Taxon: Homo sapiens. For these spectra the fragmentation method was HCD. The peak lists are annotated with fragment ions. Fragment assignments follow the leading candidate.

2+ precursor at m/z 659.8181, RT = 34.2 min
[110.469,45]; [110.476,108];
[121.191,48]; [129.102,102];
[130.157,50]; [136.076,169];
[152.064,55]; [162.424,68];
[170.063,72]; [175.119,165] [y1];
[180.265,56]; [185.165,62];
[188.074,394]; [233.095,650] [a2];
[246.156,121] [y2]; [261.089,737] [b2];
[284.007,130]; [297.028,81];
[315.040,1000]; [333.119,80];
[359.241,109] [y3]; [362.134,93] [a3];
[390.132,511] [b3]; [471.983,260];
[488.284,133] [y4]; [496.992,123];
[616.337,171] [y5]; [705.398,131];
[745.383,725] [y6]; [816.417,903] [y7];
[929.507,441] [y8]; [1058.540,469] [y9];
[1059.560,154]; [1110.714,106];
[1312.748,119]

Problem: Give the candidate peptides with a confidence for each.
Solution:
1. MEELAEQEIAR (99%)

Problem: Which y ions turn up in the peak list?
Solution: y1, y2, y3, y4, y5, y6, y7, y8 and y9.

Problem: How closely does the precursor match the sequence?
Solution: Expected m/z 659.8190; deviation -1.4 ppm.

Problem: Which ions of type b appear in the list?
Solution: b2 and b3.